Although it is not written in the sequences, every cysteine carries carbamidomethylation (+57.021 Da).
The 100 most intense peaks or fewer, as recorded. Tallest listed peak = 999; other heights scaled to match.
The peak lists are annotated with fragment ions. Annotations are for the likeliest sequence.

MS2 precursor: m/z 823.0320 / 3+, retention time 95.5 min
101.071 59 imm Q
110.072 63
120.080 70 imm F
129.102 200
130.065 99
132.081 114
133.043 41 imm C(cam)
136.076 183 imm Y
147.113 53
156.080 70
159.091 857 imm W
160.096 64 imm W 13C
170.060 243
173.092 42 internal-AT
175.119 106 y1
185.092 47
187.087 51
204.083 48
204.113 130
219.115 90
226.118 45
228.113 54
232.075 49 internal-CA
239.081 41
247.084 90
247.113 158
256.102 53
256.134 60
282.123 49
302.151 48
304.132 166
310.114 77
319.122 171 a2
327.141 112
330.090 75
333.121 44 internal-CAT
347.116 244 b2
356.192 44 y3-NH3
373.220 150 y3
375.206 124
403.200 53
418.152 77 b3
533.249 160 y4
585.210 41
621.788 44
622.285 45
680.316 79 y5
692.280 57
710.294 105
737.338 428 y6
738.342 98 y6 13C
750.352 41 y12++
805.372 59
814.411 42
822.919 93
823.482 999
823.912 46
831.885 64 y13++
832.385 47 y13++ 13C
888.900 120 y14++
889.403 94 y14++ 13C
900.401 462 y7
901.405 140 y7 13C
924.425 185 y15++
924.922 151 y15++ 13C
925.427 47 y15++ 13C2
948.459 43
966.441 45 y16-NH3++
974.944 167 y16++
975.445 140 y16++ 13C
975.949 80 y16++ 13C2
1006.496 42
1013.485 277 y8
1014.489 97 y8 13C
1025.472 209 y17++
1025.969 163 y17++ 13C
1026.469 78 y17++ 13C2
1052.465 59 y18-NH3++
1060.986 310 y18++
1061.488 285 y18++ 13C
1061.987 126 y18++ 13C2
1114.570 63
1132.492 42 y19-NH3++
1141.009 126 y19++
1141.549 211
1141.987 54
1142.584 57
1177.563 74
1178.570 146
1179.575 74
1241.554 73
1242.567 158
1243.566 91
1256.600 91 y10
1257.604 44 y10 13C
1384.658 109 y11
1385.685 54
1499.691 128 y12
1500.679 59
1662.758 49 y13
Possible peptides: {"WCATTANYDQDKLYGFCPTR": "99%"}
Chemical formula: C108H155N29O34S2
Theoretical neutral mass: 2466.0733 Da
Protein match: Matrix metalloproteinase-9 (Mmp9, P41245)
Protein positions: 313-332
Stretches of unproven order: D11-K12, P18-T19

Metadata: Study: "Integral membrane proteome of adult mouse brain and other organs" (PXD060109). The specimen is from Mus musculus. Conditions of this sample: genotype: wild type; material: lung; extract: integral membrane fraction (carbonate-extracted); time: adult. The protease here was trypsin.